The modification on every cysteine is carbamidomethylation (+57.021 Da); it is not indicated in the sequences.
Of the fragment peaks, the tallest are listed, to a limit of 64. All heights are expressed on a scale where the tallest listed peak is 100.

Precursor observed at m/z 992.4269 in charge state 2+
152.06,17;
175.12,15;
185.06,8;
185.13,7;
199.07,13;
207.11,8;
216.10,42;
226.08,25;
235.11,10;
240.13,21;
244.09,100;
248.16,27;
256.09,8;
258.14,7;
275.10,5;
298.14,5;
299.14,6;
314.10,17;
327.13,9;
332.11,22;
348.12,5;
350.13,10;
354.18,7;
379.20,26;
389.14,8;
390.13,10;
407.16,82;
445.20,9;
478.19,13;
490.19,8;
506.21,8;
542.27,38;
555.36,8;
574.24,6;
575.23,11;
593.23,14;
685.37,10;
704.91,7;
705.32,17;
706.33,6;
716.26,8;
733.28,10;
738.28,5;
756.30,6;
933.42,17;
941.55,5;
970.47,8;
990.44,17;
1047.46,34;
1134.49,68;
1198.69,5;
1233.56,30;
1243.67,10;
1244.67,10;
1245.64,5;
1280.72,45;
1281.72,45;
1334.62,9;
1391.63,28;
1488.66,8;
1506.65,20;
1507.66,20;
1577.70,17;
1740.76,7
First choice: NEYADGTVSGGPMYYMTK
Conf.: almost certain, 99%
Other possibilities: none in contention
Precursor mass error: +0.1 ppm
Bonds covered: 14 of 17
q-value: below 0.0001
From protein: Sodium:alanine symporter family protein (SPO2370, Q5LQW3)
Organism: Ruegeria pomeroyi
Annotated peaks: 207.11: internal YA-28, 216.10: a2, 226.08: b2-18, 235.11: internal YA, 240.13: internal GTV-18, 244.09: b2, 248.16: y2, 258.14: internal GTV, 299.14: internal SGGP, 327.13: internal YY, 350.13: internal YAD, 379.20: y3, 389.14: b3-18, 390.13: b3-17, 407.16: b3, 478.19: b4, 542.27: y4, 593.23: b5, 705.32: y5, 733.28: b7-18, 933.42: y7, 990.44: y8, 1047.46: y9, 1134.49: y10, 1233.56: y11, 1334.62: y12, 1391.63: y13, 1488.66: y14-18, 1506.65: y14, 1507.66: y14 13C, 1577.70: y15, 1740.76: y16
Further peaks fit a co-eluting peptide: DSEIEKPELTGVEPAVLR/2 at m/z 991.52, with 175.12: y1, 332.11: b3, 445.20: b4, 555.36: y5, 574.24: b5, 1280.72: y12

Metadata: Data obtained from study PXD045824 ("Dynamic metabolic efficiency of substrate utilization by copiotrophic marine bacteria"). The study's record names Alteromonas macleodii and Ruegeria pomeroyi DSS-3. Conditions of this sample: strain: DSS-3; material: cells; medium: glucose + acetate. The proteins had been digested by trypsin. The measurements were made on Orbitrap Fusion.